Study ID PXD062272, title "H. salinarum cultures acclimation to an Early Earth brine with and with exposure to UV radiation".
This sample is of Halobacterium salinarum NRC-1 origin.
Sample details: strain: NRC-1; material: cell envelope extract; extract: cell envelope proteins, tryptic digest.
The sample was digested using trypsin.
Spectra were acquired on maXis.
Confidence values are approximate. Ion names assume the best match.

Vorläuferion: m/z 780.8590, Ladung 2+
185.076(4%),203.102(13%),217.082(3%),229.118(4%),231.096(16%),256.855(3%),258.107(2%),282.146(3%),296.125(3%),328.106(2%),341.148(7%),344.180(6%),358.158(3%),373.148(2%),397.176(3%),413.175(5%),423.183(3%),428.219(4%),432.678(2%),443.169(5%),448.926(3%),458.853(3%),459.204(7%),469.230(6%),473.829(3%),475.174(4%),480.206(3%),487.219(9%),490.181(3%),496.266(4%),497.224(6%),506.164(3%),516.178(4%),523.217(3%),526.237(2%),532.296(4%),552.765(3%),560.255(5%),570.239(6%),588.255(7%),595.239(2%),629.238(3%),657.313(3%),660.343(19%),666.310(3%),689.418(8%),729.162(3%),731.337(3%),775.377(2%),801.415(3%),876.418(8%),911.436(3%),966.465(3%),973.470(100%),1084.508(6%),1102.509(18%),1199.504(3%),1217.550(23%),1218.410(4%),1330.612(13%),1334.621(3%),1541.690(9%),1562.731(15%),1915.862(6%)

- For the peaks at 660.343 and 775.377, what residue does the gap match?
  The two peaks differ by 115.034; this matches aspartate (D), residue mass 115.027.

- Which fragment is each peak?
  660.343 (y5), 775.377 (y6 +D), 876.418 (y7 +T), 973.470 (y8 +P), 1102.509 (y9 +E), 1217.550 (y10 +D), 1330.612 (y11 +L), 231.096 (b2 +TE), 344.180 (b3 +L), 459.204 (b4 +D), 588.255 (b5 +E), 1084.508 (y9-H2O), 570.239 (b5-H2O), 203.102 (a2), 560.255 (a5), 217.082 (int. TD), 229.118 (int. LD), 358.158 (int. ELD), 373.148 (int. EWG)

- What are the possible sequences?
  1) TELDEPTDEWGIR - 0.99

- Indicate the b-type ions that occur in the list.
  b2, b3, b4 and b5.